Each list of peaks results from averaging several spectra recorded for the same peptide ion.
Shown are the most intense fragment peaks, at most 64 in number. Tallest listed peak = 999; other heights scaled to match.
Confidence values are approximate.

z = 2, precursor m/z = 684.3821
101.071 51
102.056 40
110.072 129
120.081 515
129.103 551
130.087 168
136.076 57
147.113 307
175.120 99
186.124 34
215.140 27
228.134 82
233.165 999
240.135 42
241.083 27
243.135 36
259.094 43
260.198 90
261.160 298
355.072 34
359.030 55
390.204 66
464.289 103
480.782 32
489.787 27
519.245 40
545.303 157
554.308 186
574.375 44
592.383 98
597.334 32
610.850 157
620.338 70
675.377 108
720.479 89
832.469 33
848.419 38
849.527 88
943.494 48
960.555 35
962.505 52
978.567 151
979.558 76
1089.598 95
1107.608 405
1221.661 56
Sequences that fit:
#1 FIEEEKKGFLK, very strong, 99%
Elemental formula: C65H102N14O18
Monoisotopic mass: 1366.7497 Da
Share of listed intensity explained: 86%
Order not shown by the fragments: G8-F9
Ions assigned: a2 (233.17); y1-H2O (129.10); F immonium (120.08); y9 (1107.61); y1 (147.11); b2 (261.16); y9++ (554.31); y1-NH3 (130.09); y10++ (610.85); y9-H2O++ (545.30); y8 (978.57); prec-H2O++ (675.38); y4 (464.29); y5 (592.38); y9-H2O (1089.60); y2 (260.20); y6 (720.48); y7 (849.53); y8 iso1 (979.56); b3 (390.20); b10 (1221.66); b8-H2O (943.49); int EE (259.09); b4 (519.25); E immonium (102.06); int IE (243.14); y8-H2O (960.56); int KG (186.12); y8-H2O++ (480.78); int IE-CO (215.14); y8++ (489.79); int EE-H2O (241.08)

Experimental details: The sample comes from Escherichia coli. The data were collected using HCD fragmentation.